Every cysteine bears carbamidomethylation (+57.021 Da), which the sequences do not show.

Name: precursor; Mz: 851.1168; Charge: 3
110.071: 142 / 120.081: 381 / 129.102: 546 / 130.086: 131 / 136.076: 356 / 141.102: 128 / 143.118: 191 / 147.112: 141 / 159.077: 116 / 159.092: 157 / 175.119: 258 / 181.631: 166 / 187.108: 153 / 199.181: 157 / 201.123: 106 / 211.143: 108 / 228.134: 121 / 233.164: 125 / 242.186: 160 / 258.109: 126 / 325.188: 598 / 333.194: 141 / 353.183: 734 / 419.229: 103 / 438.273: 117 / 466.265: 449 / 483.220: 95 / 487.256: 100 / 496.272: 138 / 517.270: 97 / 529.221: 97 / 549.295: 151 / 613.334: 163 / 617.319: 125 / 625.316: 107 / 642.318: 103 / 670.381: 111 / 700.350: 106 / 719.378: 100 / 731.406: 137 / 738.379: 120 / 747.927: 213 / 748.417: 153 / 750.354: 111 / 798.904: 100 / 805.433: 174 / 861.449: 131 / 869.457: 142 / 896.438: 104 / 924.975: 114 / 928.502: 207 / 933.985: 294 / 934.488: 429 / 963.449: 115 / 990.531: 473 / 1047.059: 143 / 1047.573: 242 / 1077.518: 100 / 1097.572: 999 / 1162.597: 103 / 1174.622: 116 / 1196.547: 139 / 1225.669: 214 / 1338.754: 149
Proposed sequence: SSVVGGFVSHYLLEKSRICVQ(deam)GK
Est. probability: 0.30
Measured neutral mass: 2550.329 Da
What each peak is:
* 147.112 = y1 +K
* 353.183 = y6^2+
* 861.449 = y7 +R
* 487.256 = b6
* 617.319 = b12^2+
* 738.379 = b14^2+ +LE
* 1174.622 = b21^2+
* 129.102 = y1-H2O
* 130.086 = y1-NH3
* 187.108 = y2-NH3
* 110.071 = immonium H
* 120.081 = immonium F
* 136.076 = immonium Y

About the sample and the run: The biological material was derived from Mus musculus. Proteins were cut into peptides with trypsin. Spectra were recorded on Orbitrap Eclipse using HCD fragmentation.